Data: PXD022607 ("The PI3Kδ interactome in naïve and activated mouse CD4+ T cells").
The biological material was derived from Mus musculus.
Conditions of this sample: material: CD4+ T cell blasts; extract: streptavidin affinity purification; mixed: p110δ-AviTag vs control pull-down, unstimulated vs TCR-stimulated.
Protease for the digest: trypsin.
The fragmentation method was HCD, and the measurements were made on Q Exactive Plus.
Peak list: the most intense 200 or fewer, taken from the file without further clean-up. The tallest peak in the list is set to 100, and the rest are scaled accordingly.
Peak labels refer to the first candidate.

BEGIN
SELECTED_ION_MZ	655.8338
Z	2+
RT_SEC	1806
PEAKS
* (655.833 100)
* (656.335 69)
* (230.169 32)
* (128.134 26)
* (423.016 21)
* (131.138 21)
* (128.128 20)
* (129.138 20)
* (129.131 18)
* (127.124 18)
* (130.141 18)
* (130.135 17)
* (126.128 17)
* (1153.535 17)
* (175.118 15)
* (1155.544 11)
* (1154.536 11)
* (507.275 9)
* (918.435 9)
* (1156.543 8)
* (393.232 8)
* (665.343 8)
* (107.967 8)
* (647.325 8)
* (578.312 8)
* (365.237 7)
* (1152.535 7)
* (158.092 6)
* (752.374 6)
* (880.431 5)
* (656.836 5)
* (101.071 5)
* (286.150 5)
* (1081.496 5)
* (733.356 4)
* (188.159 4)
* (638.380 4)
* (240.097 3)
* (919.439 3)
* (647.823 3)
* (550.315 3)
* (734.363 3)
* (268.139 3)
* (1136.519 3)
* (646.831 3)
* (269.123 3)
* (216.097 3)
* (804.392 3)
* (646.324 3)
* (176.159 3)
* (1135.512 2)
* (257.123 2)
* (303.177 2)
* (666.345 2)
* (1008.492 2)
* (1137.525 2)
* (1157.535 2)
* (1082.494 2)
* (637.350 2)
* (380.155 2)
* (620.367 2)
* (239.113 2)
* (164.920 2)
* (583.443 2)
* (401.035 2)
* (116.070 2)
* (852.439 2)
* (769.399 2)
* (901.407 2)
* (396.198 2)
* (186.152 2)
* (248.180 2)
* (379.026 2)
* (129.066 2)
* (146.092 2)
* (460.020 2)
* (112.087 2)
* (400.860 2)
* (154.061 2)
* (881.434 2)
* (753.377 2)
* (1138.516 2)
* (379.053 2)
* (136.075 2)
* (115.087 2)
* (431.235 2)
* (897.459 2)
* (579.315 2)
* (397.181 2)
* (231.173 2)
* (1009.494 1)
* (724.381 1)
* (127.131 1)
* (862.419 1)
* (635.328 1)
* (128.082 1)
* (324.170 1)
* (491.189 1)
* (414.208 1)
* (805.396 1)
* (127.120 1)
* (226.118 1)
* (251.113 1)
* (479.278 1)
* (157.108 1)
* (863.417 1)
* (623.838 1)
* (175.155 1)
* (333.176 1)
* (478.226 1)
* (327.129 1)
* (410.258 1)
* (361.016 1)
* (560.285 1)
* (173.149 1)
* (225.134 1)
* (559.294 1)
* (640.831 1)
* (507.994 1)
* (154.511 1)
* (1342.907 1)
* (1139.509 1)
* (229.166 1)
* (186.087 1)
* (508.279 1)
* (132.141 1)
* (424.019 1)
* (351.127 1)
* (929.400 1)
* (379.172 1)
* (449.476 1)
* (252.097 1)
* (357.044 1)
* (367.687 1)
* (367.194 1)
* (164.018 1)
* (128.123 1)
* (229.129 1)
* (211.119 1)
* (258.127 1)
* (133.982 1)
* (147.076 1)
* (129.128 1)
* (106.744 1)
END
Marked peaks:
m/z 175.12: y1 +R
m/z 303.18: y2 +Q
m/z 431.24: y3 +Q
m/z 559.29: y4 +Q
m/z 646.32: y5 +S
m/z 733.36: y6 +S
m/z 804.39: y7 +A
m/z 918.44: y8 +N
m/z 393.23: b1 +[TMT6plex]-Y
m/z 507.28: b2 +N
m/z 578.31: b3 +A
m/z 665.34: b4 +S
m/z 752.37: b5 +S
m/z 880.43: b6 +Q
m/z 1008.49: b7 +Q
m/z 157.11: y1-H2O
m/z 158.09: y1-NH3
m/z 286.15: y2-NH3
m/z 414.21: y3-NH3
m/z 901.41: y8-NH3
m/z 862.42: b6-H2O
m/z 365.24: a1
m/z 479.28: a2
m/z 550.32: a3
m/z 637.35: a4
m/z 724.38: a5
m/z 852.44: a6
m/z 646.83: precursor-H2O^2+
m/z 647.33: precursor-NH3^2+
m/z 655.83: precursor^2+
m/z 101.07: imm. Q
m/z 112.09: imm. R-NH3
m/z 136.08: imm. Y
m/z 230.17: intact tag
m/z 126.13: reporter
m/z 127.12: reporter
m/z 127.12: reporter
m/z 127.13: reporter
m/z 128.12: reporter
m/z 128.13: reporter
m/z 128.13: reporter
m/z 129.13: reporter
m/z 129.13: reporter
m/z 129.14: reporter
m/z 130.14: reporter
m/z 130.14: reporter
m/z 131.14: reporter
m/z 132.14: reporter isotope
m/z 231.17: intact tag isotope
m/z 508.28: b2 isotope
m/z 579.32: b3 isotope
m/z 647.82: precursor-NH3^2+ isotope
m/z 656.34: precursor^2+ isotope
m/z 656.84: precursor^2+ 2nd isotope
m/z 666.35: b4 isotope
m/z 734.36: y6 isotope
m/z 753.38: b5 isotope
m/z 805.40: y7 isotope
m/z 863.42: b6-H2O isotope
m/z 881.43: b6 isotope
m/z 919.44: y8 isotope
m/z 1009.49: b7 isotope
Top hit: [TMT6plex]-YNASSQQQR (99%)
Chemical formula: C51[13C]4H88N17[15N]O19
Mass error: -3.6 ppm
Protein match: Rho GTPase-activating protein 12 (Arhgap12, Q8C0D4)
Taxon: Mus musculus